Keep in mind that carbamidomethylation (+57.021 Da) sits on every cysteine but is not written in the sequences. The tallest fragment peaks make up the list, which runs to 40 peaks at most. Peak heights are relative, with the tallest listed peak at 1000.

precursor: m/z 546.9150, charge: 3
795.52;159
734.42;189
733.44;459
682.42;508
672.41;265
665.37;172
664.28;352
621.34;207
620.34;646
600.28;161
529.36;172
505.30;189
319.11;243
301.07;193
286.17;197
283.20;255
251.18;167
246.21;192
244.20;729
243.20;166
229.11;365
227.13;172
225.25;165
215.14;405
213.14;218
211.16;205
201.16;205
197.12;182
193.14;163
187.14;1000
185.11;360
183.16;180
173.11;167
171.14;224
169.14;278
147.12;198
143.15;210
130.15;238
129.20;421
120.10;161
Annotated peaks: 147.12 = y1; 505.30 = y5; 620.34 = y6; 733.44 = y7; 664.28 = b6; 129.20 = y1-H2O; 201.16 = y2-NH3; 120.10 = a1; 621.34 = y6 M+1; 665.37 = b6 M+1; 734.42 = y7 M+1
Match: M[Oxidation]SGGWELELN[Deamidated]GTEAK
Est. probability: 0.85
Mods: oxidation on M1 and deamidation on N10; Precursor error: -0.7 ppm; Matched intensity: 29%; Bond coverage: 5 of 14; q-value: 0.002; Source protein: Complement component 1 Q subcomponent-binding protein, mitochondrial (C1QBP, Q07021); Observed mass: 1637.723 Da

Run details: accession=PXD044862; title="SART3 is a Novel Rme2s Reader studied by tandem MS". Sample from Homo sapiens. Sample conditions: strain: HEK293T; material: cells; extract: GFP-Trap immunoprecipitation. Enzymatic digestion was performed using trypsin. Acquisition: HCD on Orbitrap Fusion. Expect fragment mass errors of up to 0.5 m/z.